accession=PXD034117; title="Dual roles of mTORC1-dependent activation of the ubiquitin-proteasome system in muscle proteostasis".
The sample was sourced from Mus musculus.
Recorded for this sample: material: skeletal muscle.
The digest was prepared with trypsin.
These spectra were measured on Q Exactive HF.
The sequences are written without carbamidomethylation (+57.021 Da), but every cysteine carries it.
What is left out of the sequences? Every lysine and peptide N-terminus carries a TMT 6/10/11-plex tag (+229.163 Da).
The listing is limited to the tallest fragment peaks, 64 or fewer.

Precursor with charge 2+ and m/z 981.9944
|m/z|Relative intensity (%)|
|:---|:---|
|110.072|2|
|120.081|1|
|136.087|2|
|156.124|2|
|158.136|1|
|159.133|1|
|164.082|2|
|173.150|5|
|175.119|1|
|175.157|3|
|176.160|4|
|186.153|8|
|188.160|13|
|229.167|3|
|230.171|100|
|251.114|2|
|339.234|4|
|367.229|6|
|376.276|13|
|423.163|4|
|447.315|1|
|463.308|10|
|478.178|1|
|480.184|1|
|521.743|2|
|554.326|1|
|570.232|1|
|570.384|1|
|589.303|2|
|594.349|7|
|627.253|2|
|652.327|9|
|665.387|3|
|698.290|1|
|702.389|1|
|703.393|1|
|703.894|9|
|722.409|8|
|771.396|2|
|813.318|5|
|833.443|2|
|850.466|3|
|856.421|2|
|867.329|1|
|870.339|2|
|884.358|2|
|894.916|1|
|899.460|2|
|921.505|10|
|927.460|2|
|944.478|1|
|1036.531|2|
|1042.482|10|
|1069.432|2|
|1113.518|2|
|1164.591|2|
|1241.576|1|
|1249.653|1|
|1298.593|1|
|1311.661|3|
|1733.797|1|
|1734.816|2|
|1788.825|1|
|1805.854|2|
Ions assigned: y(1) 376.276 | y(4) 722.409 | y(5) 850.466 | y(6) 921.505 | b(1) 367.229 | b(6) 1042.482 | b(6) 2+ 521.743 | b(7) 1113.518 | b(8) 1241.576 | y(5)-NH3 833.443 | a(1) 339.234 | Imm-H 110.072 | whole tag 230.171
Best match: HRNEEM(+15.99)AQAM(+15.99)QK (confidence 0.90)
Molecular formula: C74[13C]8H137N23[15N]2O26S2; Error: -3.8 ppm; Intensity explained: 53%; Cleavages seen: 5 of 11; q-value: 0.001; Protein's organism: Mus musculus; Observed mass: 1961.974 Da